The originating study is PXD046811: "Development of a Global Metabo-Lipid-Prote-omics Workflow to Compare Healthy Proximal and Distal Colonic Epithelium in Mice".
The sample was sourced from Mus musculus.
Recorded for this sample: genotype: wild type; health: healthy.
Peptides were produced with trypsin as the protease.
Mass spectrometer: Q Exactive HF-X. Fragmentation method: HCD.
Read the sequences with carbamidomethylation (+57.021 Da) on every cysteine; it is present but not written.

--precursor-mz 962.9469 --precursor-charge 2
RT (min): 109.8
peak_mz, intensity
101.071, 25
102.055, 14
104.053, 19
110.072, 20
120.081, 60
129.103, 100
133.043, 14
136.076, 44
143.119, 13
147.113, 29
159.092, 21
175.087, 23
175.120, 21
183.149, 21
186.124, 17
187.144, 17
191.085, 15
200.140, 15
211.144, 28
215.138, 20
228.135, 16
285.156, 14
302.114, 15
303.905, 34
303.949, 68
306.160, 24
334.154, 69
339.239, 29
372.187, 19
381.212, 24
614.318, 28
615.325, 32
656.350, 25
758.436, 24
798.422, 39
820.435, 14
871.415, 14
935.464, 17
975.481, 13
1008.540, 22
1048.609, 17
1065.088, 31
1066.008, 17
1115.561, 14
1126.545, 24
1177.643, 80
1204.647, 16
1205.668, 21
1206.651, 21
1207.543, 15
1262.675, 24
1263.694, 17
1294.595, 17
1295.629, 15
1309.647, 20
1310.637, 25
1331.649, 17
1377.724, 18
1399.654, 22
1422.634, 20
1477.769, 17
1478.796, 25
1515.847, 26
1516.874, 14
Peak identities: 147.113 -> y1 +K, 798.422 -> y6, 1294.595 -> y10, 186.124 -> b2 +GK, 372.187 -> b4 +DA, 129.103 -> y1-18, 101.071 -> immonium Q, 104.053 -> immonium M, 120.081 -> immonium F, 136.076 -> immonium Y
Proposed sequence: GKDAMQSFMMPFYLMK
Conf.: strong
Chemical formula: C87H133N19O22S4; Precursor error: +1.9 ppm; Backbone bonds with an ion: 5 of 15; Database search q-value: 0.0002; From protein: WW domain-binding protein 2 (Wbp2, P97765); Observed mass: 1923.879 Da; Order taken from the database: G1-K2, D3-A4, M5-Q6, S7-M10, P11-M15